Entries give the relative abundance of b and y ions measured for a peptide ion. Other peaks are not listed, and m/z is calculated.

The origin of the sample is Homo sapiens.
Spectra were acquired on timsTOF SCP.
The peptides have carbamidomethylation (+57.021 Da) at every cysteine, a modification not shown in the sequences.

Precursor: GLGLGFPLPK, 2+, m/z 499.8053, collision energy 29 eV
454.302=100 y4,
658.392=87 y6,
244.166=70 y2,
601.371=60 y5,
828.498=42 y8

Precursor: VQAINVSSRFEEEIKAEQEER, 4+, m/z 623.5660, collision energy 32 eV
768.862=100 y12 2+,
381.175=92 y6 2+,
566.286=78 y9 2+,
1097.043=77 y18 2+,
630.807=75 y10 2+,
890.429=71 y14 2+,
690.305=71 y5,
501.764=69 y8 2+,
445.222=67 y7 2+,
745.368=64 b13 2+,
228.134=59 b2,
299.171=55 b3,
433.204=54 y3,
304.162=53 y2,
983.479=52 y16 2+,
933.945=50 y15 2+,
561.263=44 y4,
799.431=42 b8,
889.437=41 y7,
1040.501=41 y17 2+,
526.298=34 b5,
1260.607=21 y10,
761.342=15 y6,
1002.521=12 y8

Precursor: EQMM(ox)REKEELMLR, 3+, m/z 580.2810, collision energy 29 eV
692.285=100 b5,
741.367=85 y11 2+,
539.736=81 b8 2+,
532.328=78 y4,
389.149=63 b3,
661.370=61 y5,
675.847=55 y10 2+,
419.243=45 y3,
790.413=7 y6

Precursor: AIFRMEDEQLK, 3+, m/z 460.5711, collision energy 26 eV
524.758=100 y8 2+,
388.255=54 y3,
654.834=54 y10 2+,
892.408=54 y7,
598.292=53 y9 2+,
632.325=30 y5

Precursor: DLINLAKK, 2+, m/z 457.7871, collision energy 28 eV
573.372=100 y5,
346.245=60 y3,
459.329=60 y4,
686.456=53 y6,
275.208=50 y2,
799.540=7 y7

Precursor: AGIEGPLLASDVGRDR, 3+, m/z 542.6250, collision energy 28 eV
628.341=100 y12 2+,
692.863=99 y13 2+,
777.915=78 y15 2+,
242.150=67 b3,
599.831=53 y11 2+,
602.337=41 y5,
503.268=38 y4,
551.304=37 y10 2+,
749.405=37 y14 2+,
438.220=32 y8 2+,
494.762=30 y9 2+,
909.504=30 b10,
428.214=27 b5,
301.672=27 y5 2+,
446.247=24 y3,
875.433=23 y8,
290.146=22 y2,
717.364=22 y6,
402.702=19 y7 2+,
751.435=19 b8,
988.517=14 y9,
804.396=11 y7,
638.351=7 b7,
1101.601=6 y10,
371.193=6 b4

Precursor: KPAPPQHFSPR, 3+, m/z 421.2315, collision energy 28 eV
483.251=100 y8 2+,
643.331=96 y5,
868.442=63 y7,
756.415=59 b7,
434.725=55 y7 2+,
506.272=49 y4,
322.169=44 y5 2+,
394.245=40 b4,
359.204=39 y3,
386.198=36 y6 2+,
491.298=34 b5,
272.172=31 y2,
619.356=27 b6,
495.761=21 b9 2+,
771.390=21 y6,
1036.532=19 y9,
965.495=19 y8

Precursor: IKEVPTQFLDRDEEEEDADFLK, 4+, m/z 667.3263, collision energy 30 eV
664.372=100 b11 2+,
470.297=85 b4,
593.329=85 y5,
260.197=83 y2,
472.266=82 b8 2+,
935.921=74 y15 2+,
748.331=62 y12 2+,
334.703=60 b6 2+,
242.186=57 b2,
668.398=57 b6,
407.265=55 y3,
522.292=55 y4,
999.950=53 y16 2+,
786.407=52 b13 2+,
708.356=47 y6,
398.732=46 b7 2+,
850.928=46 b14 2+,
915.449=46 b15 2+,
567.350=43 b5,
371.229=41 b3,
1050.474=38 y17 2+,
805.844=36 y13 2+,
966.441=34 y8,
943.525=32 b8,
796.456=26 b7,
837.399=26 y7,
862.386=11 y14 2+

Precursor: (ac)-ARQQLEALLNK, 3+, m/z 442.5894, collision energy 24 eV
533.306=100 b9 2+,
476.764=90 b8 2+,
261.156=60 y2,
420.222=57 b7 2+,
374.240=52 y3,
839.437=50 b7,
606.857=47 y10 2+,
487.324=43 y4,
1065.605=37 b9,
952.521=13 b8

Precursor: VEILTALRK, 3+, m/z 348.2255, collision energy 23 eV
701.467=100 y6,
303.214=55 y2,
814.551=54 y7,
588.383=43 y5,
472.300=41 y8 2+,
487.335=32 y4

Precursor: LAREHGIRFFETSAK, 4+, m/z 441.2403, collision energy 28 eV
678.862=100 b11 2+,
578.311=71 y10 2+,
614.341=62 b10 2+,
304.169=60 b5 2+,
467.272=48 b8 2+,
305.182=47 y3,
772.902=47 b13 2+,
493.259=46 y8 2+,
1098.594=38 y9,
218.150=34 y2,
607.331=33 b5,
470.272=31 b4,
682.341=28 y6,
540.807=24 b9 2+,
646.841=19 y11 2+,
549.801=19 y9 2+,
829.409=10 y7

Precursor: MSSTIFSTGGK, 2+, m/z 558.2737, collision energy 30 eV
810.436=100 y8,
596.304=85 y6,
449.235=75 y5,
897.468=36 y9,
984.500=20 y10